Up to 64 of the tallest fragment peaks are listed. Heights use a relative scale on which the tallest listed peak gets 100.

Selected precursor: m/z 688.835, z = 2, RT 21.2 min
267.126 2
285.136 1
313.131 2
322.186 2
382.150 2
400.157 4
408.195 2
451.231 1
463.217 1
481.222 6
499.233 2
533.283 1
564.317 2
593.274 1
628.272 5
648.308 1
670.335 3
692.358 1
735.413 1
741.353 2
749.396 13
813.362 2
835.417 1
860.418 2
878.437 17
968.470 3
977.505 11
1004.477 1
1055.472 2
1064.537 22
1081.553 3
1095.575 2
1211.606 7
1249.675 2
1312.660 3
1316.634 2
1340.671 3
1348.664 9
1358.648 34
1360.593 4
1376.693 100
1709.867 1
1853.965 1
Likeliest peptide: (fo)-HFSVEGQLEFR
Chance of being right: 90%
Also possible: nothing close
Mods: formylation on the N-terminus; Molecular formula: C62H89N17O19; Share of listed intensity explained: 36%; Stretches of unproven order: G6-Q7, F10-R11
Explained peaks:
1064.537 → y9
878.437 → y7
749.396 → y6
977.505 → y8
1211.606 → y10
481.222 → b4-18
628.272 → b5
400.157 → b3
382.150 → b3-18
313.131 → b2
1055.472 → b9
860.418 → y7-18
322.186 → y2
813.362 → b7
564.317 → y4
499.233 → b4
593.274 → b10-17(2+)
285.136 → a2
451.231 → y3
463.217 → internal-FSVE

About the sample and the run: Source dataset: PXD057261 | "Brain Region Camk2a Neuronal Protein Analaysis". Biological source: Mus musculus. Recorded for this sample: extract: BONCAT-labelled protein enrichment (DBCO beads). Proteins were proteolysed with trypsin. Note that the instrument was timsTOF Pro.